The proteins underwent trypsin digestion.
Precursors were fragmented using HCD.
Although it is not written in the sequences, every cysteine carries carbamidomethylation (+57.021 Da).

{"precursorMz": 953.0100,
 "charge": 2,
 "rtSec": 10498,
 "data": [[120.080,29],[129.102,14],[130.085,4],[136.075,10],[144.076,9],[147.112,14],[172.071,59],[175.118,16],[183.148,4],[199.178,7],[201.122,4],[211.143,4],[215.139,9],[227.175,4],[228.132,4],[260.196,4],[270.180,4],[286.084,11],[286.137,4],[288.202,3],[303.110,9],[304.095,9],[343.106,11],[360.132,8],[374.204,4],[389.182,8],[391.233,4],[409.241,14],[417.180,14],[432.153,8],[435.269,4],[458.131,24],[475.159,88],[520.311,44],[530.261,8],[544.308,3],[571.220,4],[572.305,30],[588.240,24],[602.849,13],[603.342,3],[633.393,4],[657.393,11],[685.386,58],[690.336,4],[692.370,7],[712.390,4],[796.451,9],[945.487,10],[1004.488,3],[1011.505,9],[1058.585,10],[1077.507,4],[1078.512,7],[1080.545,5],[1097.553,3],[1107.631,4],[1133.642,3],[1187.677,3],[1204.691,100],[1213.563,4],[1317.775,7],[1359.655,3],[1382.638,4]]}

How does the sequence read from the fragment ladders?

The precursor at m/z 953.0100 with charge 2+ has a neutral mass of 1904.005 Da.

y ions, from the C-terminus, starting at water plus a proton (19.018):
y1 147.112: +128.094 = K
y2 260.196: +113.084 = L/I
y4 520.311: +260.115 = a gap that may be L/I + M(+15.99), or P + Y (this step gives no order)
y5 633.393: +113.082 = L/I
y6 796.451: +163.058 = Y
y? 1107.631: +311.180 = an unresolved gap
y? 1204.691: +97.060 = P
y? 1317.775: +113.084 = L/I
Subtract the last y ion from the whole peptide (MH+): 587.24 = an unresolved gap

Beginning at a proton (1.007), read the b ions from the N-terminus:
b? 172.071: +171.064 = a gap that may be G + N (this step gives no order)
b? 303.110: +131.039 = M
b? 360.132: +57.022 = G
b? 475.159: +115.027 = D
b? 588.240: +113.081 = L/I

Result: [171.064 Da]MGDLLP[311.180 Da]YL[260.115 Da]LK, incomplete where a mass is shown. I and L are not distinguished.

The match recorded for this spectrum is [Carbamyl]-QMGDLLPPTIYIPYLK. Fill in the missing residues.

171.064 Da is [Carbamyl]-Q, whose residues add up to 171.064.
311.180 Da is PTI, whose residues add up to 311.185.
260.115 Da is PY, whose residues add up to 260.116.
The whole peptide comes to 1904.012 Da, against 1904.005 measured.

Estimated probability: 99%
Fragment annotation:
| m/z | ion |
|---|---|
| 129.10 | y(1)-H2O |
| 130.09 | y(1)-NH3 |
| 136.08 | Y immonium |
| 144.08 | a(1) |
| 147.11 | y(1) |
| 172.07 | b(1) |
| 183.15 | LP-CO internal |
| 199.18 | LL-CO internal |
| 211.14 | LP internal |
| 215.14 | TI internal |
| 227.18 | LL internal |
| 260.20 | y(2) |
| 286.08 | b(2)-NH3 |
| 286.14 | GDL internal |
| 303.11 | b(2) |
| 304.10 | MGD internal |
| 343.11 | b(3)-NH3 |
| 360.13 | b(3) |
| 374.20 | YIP internal |
| 409.24 | LPPT internal |
| 417.18 | MGDL internal |
| 458.13 | b(4)-NH3 |
| 475.16 | b(4) |
| 520.31 | y(4) |
| 571.22 | b(5)-NH3 |
| 572.31 | PPTIY internal |
| 588.24 | b(5) |
| 602.85 | y(10)²⁺ |
| 633.39 | y(5) |
| 685.39 | PPTIYI internal |
| 796.45 | y(6) |
| 1107.63 | y(9) |
| 1204.69 | y(10) |
| 1317.78 | y(11) |